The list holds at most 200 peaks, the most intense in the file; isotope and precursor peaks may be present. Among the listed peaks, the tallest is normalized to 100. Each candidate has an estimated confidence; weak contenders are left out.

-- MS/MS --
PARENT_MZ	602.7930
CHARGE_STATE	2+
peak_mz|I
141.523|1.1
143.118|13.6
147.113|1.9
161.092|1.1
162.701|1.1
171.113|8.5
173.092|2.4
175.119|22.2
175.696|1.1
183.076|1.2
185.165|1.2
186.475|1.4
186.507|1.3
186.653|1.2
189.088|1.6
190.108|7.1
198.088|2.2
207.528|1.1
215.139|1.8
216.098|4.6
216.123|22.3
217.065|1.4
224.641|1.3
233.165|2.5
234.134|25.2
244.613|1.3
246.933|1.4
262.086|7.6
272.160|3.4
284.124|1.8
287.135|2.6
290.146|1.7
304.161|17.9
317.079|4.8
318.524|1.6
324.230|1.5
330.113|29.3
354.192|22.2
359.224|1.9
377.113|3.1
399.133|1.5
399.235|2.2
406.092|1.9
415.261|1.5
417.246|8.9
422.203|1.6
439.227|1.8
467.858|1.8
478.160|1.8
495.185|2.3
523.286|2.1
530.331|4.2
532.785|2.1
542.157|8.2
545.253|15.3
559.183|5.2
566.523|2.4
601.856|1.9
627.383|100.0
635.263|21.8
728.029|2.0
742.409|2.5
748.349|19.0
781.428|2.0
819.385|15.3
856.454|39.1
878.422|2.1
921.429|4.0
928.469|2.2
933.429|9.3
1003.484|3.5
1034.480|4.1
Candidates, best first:
- GITNALSEEDR [99%]
Mods: none
Elemental formula: C48H81N15O21
Precursor mass error: -1.4 ppm
Explained intensity: 23%
Species: Mus musculus
Cleavage: one end was not made by the enzyme
Fragment matches: 175.119: y1 | 635.263: y5 | 748.349: y6 | 819.385: y7 | 143.118: a2 | 933.429: y8 | 171.113: b2 | 1034.480: y9 | 272.160: b3 | 287.135: int(TNA) | 439.227: b5-18 | 290.146: y2

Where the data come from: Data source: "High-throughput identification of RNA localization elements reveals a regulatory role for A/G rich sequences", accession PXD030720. Source organism: Mus musculus. Recorded for this sample: material: RNA pull-down eluate from differentiated neuronal cell lysate; extract: desthiobiotinylated RNA affinity purification. Proteins were proteolysed with trypsin. Run on Q Exactive HF. Fragment m/z values are singly charged equivalents where a charge could be assigned, and as recorded otherwise.